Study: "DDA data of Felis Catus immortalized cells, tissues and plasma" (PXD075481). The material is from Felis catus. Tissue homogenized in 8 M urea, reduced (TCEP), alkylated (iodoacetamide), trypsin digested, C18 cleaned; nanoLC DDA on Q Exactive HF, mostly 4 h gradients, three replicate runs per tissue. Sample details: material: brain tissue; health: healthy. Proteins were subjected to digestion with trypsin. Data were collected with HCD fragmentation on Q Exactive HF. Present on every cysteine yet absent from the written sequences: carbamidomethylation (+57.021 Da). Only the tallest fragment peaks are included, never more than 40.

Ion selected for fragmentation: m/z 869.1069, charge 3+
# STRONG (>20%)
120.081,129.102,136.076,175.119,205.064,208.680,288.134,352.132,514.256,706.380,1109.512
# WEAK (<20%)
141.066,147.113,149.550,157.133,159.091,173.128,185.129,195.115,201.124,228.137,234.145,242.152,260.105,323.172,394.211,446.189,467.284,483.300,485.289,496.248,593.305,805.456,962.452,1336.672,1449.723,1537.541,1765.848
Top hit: M[+15.9949]GFPPGAAQALVLQVFTAFEHMAR
ID confidence: 0.90
Monoisotopic mass: 2604.2981 Da
Error: +0.3 ppm
Matched intensity: 56%
Bonds covered: 7 of 23
Organism: Felis catus
What each peak is:
120.081,immonium F
141.066,b2-CH4SO
157.133,internal-AL-CO
175.119,y1
185.129,internal-AL
195.115,internal-PP
205.064,b2
242.152,internal-LQ
288.134,b3-CH4SO
323.172,internal-PPGA
352.132,b3
394.211,internal-PPGAA
496.248,y4-H2O
514.256,y4
962.452,y8
1109.512,y9
1449.723,y12